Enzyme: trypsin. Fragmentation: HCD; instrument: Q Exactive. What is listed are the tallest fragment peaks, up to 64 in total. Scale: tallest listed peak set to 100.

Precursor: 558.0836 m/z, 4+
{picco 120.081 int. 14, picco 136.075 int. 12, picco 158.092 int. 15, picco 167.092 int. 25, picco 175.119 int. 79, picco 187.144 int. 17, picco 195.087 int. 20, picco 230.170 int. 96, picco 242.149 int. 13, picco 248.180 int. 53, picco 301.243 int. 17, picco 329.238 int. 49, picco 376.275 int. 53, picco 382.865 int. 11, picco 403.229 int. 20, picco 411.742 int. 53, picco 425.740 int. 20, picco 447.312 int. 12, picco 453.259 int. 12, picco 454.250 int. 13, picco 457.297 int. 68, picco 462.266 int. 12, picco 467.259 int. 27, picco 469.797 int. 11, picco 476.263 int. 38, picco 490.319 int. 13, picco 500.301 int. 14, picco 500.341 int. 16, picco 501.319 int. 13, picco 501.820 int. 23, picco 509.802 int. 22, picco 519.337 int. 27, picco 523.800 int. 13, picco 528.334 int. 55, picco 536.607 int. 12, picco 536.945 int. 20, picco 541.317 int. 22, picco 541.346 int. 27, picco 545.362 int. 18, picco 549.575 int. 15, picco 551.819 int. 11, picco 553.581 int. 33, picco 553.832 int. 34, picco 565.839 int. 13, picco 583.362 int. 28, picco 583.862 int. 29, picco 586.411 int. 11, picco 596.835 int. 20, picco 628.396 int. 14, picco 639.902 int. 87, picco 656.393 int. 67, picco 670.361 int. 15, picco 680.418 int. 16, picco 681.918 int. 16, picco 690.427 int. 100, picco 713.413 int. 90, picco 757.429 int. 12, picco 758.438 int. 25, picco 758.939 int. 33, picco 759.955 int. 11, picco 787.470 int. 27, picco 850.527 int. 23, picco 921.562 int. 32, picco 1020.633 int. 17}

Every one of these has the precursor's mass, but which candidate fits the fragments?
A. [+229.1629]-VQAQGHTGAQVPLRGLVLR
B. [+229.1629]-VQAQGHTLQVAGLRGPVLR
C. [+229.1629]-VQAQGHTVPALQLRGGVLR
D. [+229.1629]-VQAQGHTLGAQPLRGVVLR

Choice B, [+229.1629]-VQAQGHTLQVAGLRGPVLR. Matched b and y ions stand at 12 for A, 16 for B, 12 for C and 14 for D.

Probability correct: 99%
Interpreted peaks:
m/z 158.092: y1-NH3+
m/z 167.092: int GH-CO
m/z 175.119: y1+
m/z 195.087: int GH
m/z 230.170: whole tag
m/z 242.149: int LQ
m/z 301.243: a1+
m/z 329.238: b1+
m/z 425.740: b6++
m/z 457.297: b2+
m/z 467.259: b7-H2O++
m/z 469.797: y9++
m/z 476.263: b7++
m/z 500.341: a3+
m/z 519.337: y10++
m/z 523.800: b8-H2O++
m/z 528.334: b3+
m/z 541.346: y5+
m/z 553.581: prec-H2O++++
m/z 553.832: prec-NH3++++
m/z 583.362: y11++
m/z 583.862: y11++ isotope
m/z 596.835: b9++
m/z 628.396: a4+
m/z 639.902: y12++
m/z 656.393: b4+
m/z 680.418: y6-NH3+
m/z 681.918: y13-NH3++
m/z 690.427: y13++
m/z 713.413: b5+
m/z 787.470: y15++
m/z 850.527: y8-NH3+
m/z 921.562: y9-NH3+
m/z 1020.633: y10-NH3+